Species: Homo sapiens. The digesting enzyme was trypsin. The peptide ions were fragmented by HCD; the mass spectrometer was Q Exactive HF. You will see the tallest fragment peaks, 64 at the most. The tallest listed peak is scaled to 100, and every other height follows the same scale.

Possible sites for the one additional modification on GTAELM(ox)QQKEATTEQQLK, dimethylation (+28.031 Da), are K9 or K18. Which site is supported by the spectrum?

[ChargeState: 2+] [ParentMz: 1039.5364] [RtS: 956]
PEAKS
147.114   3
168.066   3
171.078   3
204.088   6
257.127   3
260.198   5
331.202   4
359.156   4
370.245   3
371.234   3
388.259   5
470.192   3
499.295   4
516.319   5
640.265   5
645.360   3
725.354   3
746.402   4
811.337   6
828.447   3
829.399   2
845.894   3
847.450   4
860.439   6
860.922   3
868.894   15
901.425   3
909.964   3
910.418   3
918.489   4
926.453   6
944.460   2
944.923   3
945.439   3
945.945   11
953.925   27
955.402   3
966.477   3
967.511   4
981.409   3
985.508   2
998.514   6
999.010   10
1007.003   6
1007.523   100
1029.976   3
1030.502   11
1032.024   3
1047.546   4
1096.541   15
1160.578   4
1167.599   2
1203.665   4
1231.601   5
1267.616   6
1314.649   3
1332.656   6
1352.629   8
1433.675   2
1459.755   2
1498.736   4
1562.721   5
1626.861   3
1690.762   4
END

For y(2) at 260.198, b(11) at 1231.601 and b(12) at 1332.656, K9 gives a match and placement on K18 gives none. So it is K9: GTAELM(ox)QQK(me2)EATTEQQLK.

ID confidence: 90%
Labelled peaks: parent-CH4SO²⁺ (1007.52) | parent-H2O²⁺ (1030.50) | y(14)²⁺ (860.44) | b(12) (1332.66) | y(2) (260.20) | b(11) (1231.60) | b(14) (1562.72) | y(3) (388.26) | y(4) (516.32) | b(4) (359.16) | y(10) (1203.67) | y(8) (918.49) | y(6) (746.40) | y(4)-NH3 (499.30) | b(15) (1690.76) | b(10) (1160.58) | y(9) (1047.55) | b(14)-CH4SO (1498.74) | y(7) (847.45) | y(5) (645.36) | y(3)-NH3 (371.23) | y(1) (147.11) | b(17)²⁺ (966.48) | b(16)-NH3²⁺ (901.43) | b(15)²⁺ (845.89) | y(3)-H2O (370.25) | b(12)-H2O (1314.65) | b(13) (1433.68) | y(12) (1459.76) | b(11)-CH4SO (1167.60)